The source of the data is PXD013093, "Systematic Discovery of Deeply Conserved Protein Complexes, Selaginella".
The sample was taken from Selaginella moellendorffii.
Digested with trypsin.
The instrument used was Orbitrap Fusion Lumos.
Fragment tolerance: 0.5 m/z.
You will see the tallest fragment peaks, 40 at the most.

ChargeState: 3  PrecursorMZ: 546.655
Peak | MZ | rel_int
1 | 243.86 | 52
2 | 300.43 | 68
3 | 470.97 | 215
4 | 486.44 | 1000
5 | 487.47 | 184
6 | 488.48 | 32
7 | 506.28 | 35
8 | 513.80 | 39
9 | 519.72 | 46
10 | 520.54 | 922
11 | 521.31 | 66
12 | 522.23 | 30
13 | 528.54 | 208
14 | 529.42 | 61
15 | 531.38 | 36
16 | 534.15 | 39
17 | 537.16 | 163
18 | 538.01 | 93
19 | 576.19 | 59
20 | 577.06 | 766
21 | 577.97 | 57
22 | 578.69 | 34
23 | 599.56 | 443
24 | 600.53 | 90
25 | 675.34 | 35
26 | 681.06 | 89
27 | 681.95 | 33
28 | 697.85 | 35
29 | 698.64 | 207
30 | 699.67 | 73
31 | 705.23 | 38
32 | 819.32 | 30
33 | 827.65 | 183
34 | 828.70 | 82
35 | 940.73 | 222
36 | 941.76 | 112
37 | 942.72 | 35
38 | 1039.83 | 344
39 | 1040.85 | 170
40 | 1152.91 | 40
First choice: [+42.0106]-ALKDELDIVIPTIR (0.90)
PTMs: acetylation on the N-terminus; Chemical formula: C74H128N18O23; Bond coverage: 5 of 13; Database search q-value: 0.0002; Protein's organism: Selaginella moellendorffii; Observed mass: 1636.943 Da; Residues the ladder does not order: A1-E5, L6-D7, P11-R14
Peak annotations: y4 at 486.44 | y4++ at 243.86 | y5 +I at 599.56 | y6 +V at 698.64 | y9 +LDI at 1039.83 | b7 at 827.65 | b8 +I at 940.73 | b8++ at 470.97 | b10 +VI at 1152.91 | b10++ at 577.06 | y10-H2O++ at 576.19 | y9++ or b9++ at 520.54 | y4 M+1 at 487.47 | y5 M+1 at 600.53 | y6 M+1 at 699.67 | b7 M+1 at 828.70 | b8 M+1 at 941.76 | y9 M+1 at 1040.85